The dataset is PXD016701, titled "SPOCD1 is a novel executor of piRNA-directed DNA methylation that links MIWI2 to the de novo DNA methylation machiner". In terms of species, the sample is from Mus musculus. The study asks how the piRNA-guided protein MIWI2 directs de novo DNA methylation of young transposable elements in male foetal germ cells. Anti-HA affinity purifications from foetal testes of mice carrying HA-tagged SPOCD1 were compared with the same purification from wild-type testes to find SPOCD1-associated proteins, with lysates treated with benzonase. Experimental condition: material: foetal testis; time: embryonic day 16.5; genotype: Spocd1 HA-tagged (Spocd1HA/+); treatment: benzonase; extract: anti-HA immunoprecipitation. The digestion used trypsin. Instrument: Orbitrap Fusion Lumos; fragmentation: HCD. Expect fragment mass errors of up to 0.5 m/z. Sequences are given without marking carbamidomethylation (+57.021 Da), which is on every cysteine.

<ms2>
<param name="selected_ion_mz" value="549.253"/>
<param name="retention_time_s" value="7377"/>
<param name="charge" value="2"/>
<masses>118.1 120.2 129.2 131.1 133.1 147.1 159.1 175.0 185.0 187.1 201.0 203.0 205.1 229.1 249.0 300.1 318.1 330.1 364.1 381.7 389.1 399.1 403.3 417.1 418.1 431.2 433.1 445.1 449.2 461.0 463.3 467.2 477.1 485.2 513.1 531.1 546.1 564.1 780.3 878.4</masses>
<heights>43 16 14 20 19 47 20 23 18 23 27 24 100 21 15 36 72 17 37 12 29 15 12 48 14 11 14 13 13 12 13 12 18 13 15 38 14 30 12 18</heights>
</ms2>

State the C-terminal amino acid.
Valine, V.

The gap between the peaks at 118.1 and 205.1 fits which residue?
The observed gap, 87.0, agrees with the residue mass of serine (S), 87.0.

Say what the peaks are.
{"118.1": "y1 +V", "205.1": "y2 +S", "433.1": "y4 +DL", "203.0": "b2 +DS", "417.1": "b4 +DV", "564.1": "b5 +F", "780.3": "b7 +TD", "187.1": "y2-H2O", "185.0": "b2-H2O", "300.1": "b3-H2O", "399.1": "b4-H2O", "546.1": "b5-H2O", "175.0": "a2", "389.1": "a4", "318.1": "b3 or y3", "120.2": "immonium F", "418.1": "b4 13C"}

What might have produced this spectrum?
DSDVFTDLSV
Assignment confidence: very strong, 99%

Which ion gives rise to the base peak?
m/z 205.1 corresponds to y2, i.e. the last 2 residues (SV), charge 1+.

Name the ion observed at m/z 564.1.
The ion observed at m/z 564.1 is b5. It represents the first 5 residues (DSDVF), charge 1+.

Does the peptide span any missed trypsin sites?
Zero.